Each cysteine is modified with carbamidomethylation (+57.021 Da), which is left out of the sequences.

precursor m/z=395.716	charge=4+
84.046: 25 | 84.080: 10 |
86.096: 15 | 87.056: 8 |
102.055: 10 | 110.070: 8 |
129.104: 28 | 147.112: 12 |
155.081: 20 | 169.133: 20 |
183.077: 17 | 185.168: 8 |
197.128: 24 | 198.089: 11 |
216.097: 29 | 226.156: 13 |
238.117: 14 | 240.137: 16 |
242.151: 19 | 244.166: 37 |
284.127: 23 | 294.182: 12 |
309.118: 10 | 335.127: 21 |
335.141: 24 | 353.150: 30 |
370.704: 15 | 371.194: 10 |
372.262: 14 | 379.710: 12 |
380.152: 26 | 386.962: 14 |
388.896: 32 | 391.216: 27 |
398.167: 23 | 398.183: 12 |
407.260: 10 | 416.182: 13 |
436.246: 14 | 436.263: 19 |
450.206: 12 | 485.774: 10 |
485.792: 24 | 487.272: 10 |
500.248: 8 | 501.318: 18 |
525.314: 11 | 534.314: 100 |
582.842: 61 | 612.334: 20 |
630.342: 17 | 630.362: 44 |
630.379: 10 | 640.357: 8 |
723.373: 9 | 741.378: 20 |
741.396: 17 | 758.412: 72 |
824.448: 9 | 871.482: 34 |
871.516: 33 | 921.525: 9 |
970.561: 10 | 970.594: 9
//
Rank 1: EATNPPVIQEEKPK (confidence 99%)
Elemental formula: C69H114N18O24; Share of listed intensity explained: 64%; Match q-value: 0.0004; Protein match: Protein disulfide-isomerase A3 (PDIA3, P30101); Residues: 483-496; Species: Homo sapiens; Precursor neutral mass: 1578.835 Da; Order not shown by the fragments: E1-N4
Fragment matches: imm. E-H2O = 84.046, imm. K-NH3 = 84.080, imm. L/I = 86.096, imm. N = 87.056, a1 = 102.055, y1-H2O = 129.104, y1 = 147.112, internal-PV-CO = 169.133, b2-H2O = 183.077, internal-PV = 197.128, internal-TN-H2O = 198.089, internal-TN = 216.097, y2-H2O = 226.156, y4-H2O++ = 242.151, y2 = 244.166, b3-H2O = 284.127, internal-PPV = 294.182, y6-H2O++ = 370.704, y6-NH3++ = 371.194, y3 = 372.262, y6++ = 379.710, y10+++ = 388.896, p-H2O++++ = 391.216, b4-H2O = 398.167, b4 = 416.182, y7++ = 436.246, y8++ = 485.774, y9++ = 534.314, y10++ = 582.842, y5-H2O = 612.334, y5 = 630.342, y6-NH3 = 741.378, y6 = 758.412, y7 = 871.482, y8 = 970.561

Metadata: The sample comes from Homo sapiens. The enzyme used for digestion was trypsin. The data come from TripleTOF 5600.